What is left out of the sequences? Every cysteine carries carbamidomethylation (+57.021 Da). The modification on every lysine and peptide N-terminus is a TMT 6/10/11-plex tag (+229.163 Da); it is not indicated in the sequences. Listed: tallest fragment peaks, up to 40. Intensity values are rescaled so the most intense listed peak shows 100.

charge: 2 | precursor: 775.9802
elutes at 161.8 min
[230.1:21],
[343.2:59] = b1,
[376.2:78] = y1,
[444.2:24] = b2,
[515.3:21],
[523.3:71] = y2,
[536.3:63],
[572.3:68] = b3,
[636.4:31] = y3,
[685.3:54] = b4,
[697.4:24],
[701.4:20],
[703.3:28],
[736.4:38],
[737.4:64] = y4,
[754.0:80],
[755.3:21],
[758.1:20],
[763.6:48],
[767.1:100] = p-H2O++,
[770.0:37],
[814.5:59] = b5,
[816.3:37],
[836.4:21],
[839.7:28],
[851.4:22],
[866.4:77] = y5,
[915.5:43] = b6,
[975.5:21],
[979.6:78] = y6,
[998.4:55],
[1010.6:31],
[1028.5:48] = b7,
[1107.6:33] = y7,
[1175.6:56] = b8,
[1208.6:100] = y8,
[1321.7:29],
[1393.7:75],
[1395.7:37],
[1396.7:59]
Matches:
#1 LTQIETLFK (99%)
Molecular formula: C67[13C]8H125N13[15N]2O19
Monoisotopic mass: 1549.9485 Da
Bond coverage: 8 of 8
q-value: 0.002
Source protein: Creatine kinase B-type (CKB, P12277)
Protein positions: 257-265
Protein's organism: Homo sapiens
Observed mass: 1549.946 Da
Cleavage: one end was not made by the enzyme
Residues whose order the peaks leave open: none

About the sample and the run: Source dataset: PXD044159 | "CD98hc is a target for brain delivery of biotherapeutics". This one is from Homo sapiens. Peptides were produced with trypsin as the protease. Acquisition details: instrument Orbitrap Fusion, fragmentation CID. Fragment tolerance: 0.5 m/z.